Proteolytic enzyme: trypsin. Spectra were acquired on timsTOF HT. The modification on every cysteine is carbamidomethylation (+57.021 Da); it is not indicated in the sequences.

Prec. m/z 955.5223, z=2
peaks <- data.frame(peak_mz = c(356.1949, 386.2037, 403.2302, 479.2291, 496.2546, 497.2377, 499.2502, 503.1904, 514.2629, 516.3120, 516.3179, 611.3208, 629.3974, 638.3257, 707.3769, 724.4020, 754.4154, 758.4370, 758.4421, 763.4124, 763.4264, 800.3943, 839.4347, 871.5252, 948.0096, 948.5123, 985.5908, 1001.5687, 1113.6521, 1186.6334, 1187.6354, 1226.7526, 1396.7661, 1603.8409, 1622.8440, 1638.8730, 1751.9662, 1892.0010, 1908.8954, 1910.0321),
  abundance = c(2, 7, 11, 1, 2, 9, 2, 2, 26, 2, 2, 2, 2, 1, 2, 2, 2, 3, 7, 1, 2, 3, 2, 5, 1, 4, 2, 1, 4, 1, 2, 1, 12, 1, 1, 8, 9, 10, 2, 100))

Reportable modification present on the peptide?
No, none.

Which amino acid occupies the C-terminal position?
Arginine, written R.

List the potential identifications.
SALNQPLDAEIELLEVR
ID confidence: 0.99
Runners-up: none

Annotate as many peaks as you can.
| m/z | ion |
|---|---|
| 403.2302 | y3 |
| 516.3120 | y4 |
| 629.3974 | y5 |
| 758.4421 | y6 |
| 871.5252 | y7 |
| 1186.6334 | y10 |
| 1396.7661 | y12 |
| 1638.8730 | y14 |
| 1751.9662 | y15 |
| 386.2037 | b4 |
| 514.2629 | b5 |
| 611.3208 | b6 |
| 724.4020 | b7 |
| 839.4347 | b8 |
| 496.2546 | b5-H2O |
| 497.2377 | b5-NH3 |
| 707.3769 | b7-NH3 |
| 1910.0321 | precursor |
| 356.1949 | internal LNQ |